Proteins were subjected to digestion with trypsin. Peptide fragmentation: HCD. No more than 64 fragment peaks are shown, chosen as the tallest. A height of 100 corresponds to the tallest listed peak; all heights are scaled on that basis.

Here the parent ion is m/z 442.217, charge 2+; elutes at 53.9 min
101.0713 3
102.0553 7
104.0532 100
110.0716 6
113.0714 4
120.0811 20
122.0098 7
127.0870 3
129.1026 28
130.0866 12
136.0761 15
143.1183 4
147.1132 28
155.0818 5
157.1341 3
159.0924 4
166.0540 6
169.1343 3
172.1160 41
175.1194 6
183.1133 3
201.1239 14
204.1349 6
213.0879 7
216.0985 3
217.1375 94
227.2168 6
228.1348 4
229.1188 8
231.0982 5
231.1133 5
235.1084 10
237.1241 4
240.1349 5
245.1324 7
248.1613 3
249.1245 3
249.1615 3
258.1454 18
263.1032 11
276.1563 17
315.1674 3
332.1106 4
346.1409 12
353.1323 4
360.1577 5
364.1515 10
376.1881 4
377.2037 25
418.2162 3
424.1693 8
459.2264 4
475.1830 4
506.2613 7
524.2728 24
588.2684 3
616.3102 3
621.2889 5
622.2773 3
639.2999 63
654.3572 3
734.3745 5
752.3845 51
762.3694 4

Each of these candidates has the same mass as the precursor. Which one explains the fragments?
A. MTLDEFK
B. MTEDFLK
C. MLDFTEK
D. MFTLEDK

MLDFTEK, candidate C.

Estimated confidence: almost certain
Assigned peaks: 147.1132 is y1; 276.1563 is y2; 377.2037 is y3; 524.2728 is y4; 639.2999 is y5; 752.3845 is y6; 245.1324 is b2; 360.1577 is b3; 129.1026 is y1-H2O; 130.0866 is y1-NH3; 258.1454 is y2-H2O; 506.2613 is y4-H2O; 621.2889 is y5-H2O; 622.2773 is y5-NH3; 734.3745 is y6-H2O; 217.1375 is a2; 201.1239 is LD-CO internal; 213.0879 is TE-H2O internal; 229.1188 is LD internal; 231.0982 is TE internal; 231.1133 is FT-H2O internal; 235.1084 is DF-CO internal; 249.1245 is FT internal; 263.1032 is DF internal; 346.1409 is DFT-H2O internal; 364.1515 is DFT internal; 376.1881 is LDF internal; 102.0553 is imm. E; 104.0532 is imm. M; 120.0811 is imm. F